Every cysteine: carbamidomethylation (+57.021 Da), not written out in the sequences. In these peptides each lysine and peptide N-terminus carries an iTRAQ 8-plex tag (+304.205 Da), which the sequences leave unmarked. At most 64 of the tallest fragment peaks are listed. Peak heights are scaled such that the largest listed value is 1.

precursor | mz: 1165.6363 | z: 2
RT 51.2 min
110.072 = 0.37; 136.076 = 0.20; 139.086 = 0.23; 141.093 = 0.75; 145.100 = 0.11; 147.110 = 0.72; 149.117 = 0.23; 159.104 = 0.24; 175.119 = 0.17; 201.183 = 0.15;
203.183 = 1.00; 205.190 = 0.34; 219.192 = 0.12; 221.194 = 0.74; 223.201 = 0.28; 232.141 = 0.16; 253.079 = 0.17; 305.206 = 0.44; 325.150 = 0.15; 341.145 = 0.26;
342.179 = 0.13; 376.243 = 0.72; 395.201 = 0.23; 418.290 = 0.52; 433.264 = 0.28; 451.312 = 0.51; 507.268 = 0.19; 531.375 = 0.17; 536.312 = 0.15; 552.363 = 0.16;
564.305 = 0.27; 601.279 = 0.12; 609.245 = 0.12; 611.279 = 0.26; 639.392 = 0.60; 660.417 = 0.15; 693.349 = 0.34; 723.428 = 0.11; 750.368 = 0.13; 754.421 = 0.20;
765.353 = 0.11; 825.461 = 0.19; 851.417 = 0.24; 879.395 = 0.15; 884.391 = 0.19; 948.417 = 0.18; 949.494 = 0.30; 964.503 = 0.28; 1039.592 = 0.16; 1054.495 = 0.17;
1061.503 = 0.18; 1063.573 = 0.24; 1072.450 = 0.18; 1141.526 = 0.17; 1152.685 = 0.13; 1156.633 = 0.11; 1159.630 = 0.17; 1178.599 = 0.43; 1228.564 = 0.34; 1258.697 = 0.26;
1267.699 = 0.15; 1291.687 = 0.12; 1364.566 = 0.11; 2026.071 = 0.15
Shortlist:
1. AGMEGTLVDITLADSTK (prob. 0.99)
Molecular formula: C86[13C]14H172N24[15N]2O34S
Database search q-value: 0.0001
Protein's organism: Penaeus vannamei
Precursor neutral mass: 2329.258 Da
Cleavage: one end was not made by the enzyme
Stretches of unproven order: T11-L12
What each peak is:
m/z 376.243: b1
m/z 433.264: b2
m/z 451.312: y1
m/z 536.312: a3
m/z 552.363: y2
m/z 564.305: b3
m/z 639.392: y3
m/z 693.349: b4
m/z 750.368: b5
m/z 754.421: y4
m/z 825.461: y5
m/z 851.417: b6
m/z 949.494: y15++
m/z 964.503: b7
m/z 1039.592: y7
m/z 1063.573: b8
m/z 1152.685: y8
m/z 1156.633: precursor-H2O++
m/z 1178.599: b9
m/z 1267.699: y9
m/z 1291.687: b10

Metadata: Organism: Penaeus vannamei. Conditions of this sample: material: hepatopancreas; treatment: white spot syndrome virus infection; time: 12 h post infection. Digestion of the proteins employed trypsin. Tandem mass spectra were obtained on Q Exactive HF.